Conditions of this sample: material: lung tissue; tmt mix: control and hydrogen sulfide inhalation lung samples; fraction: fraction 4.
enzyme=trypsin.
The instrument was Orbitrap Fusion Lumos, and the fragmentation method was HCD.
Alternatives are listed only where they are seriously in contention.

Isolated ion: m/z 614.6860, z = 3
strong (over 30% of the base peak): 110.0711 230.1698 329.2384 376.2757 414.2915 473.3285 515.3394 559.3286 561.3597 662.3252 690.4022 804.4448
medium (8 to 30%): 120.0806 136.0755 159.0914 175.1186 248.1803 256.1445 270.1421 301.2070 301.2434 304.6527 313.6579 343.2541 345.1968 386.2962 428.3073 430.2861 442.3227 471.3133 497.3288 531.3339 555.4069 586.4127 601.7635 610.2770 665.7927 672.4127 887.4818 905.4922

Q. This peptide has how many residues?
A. 12 residues long.

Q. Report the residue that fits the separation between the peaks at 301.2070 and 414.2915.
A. That is a gap of 113.0845, so it matches leucine or isoleucine (L/I) (residue mass 113.0841).

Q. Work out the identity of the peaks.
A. y2 473.33 | tag ion 230.17 | y1 376.28 | b2 414.29 | b4 690.40 | b5 804.44 | b3 561.36 | b1 301.21 | b6 905.49 | Imm-Y 136.08 | Imm-F 120.08 | b6-H2O 887.48 | a2 386.30

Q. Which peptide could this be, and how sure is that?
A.
- (tmt)-AIFENTLSTYPK(tmt) - 0.99

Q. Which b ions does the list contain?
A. b1, b2, b3, b4, b5 and b6.

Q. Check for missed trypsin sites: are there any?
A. The peptide contains none.

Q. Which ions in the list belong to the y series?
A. y1 and y2.

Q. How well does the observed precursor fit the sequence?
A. Computed m/z 614.6853, giving +1.2 ppm error.